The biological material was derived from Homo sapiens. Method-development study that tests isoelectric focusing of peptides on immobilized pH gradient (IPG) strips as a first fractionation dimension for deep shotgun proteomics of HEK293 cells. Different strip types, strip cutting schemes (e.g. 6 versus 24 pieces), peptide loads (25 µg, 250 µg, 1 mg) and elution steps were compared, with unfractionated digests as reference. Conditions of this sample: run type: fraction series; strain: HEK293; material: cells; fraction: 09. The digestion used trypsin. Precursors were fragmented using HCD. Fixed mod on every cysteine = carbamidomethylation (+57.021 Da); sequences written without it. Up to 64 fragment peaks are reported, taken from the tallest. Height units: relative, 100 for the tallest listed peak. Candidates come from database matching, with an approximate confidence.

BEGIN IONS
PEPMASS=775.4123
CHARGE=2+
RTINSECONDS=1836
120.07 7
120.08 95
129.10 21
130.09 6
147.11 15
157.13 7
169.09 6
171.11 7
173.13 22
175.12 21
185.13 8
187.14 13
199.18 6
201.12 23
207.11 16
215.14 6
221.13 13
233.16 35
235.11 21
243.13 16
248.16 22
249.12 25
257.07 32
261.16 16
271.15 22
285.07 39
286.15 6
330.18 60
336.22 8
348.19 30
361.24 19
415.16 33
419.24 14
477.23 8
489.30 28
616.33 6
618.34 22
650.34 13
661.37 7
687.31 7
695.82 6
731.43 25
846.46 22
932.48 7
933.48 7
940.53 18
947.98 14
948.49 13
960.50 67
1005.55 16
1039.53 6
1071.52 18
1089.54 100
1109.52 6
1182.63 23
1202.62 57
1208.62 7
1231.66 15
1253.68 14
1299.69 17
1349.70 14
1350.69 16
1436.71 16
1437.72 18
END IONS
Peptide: ISFLENN[+0.9840]LEQLTK (0.95)
Modifications: deamidation on N7 | Formula: C69H112N16O24 | Intensity explained: 65% | Bond coverage: 12 of 12 | Measured neutral mass: 1548.810 Da | Order not shown by the fragments: none
Peaks accounted for:
Imm-F 120.08
y1-H2O 129.10
y1-NH3 130.09
y1 147.11
a2 173.13
internal LT-CO 187.14
b2 201.12
internal SF-CO 207.11
internal LT 215.14
internal FL-CO 233.16
internal SF 235.11
internal LE 243.13
y2 248.16
internal FL 261.16
b3-H2O 330.18
b3 348.19
y3 361.24
internal SFLE 477.23
y4 489.30
y5 618.34
y6 731.43
y7 846.46
b8 932.48
b8 13C 933.48
y8 960.50
y9-H2O 1071.52
y9 1089.54
y10 1202.62
y11 1349.70
y12 1436.71
y12 13C 1437.72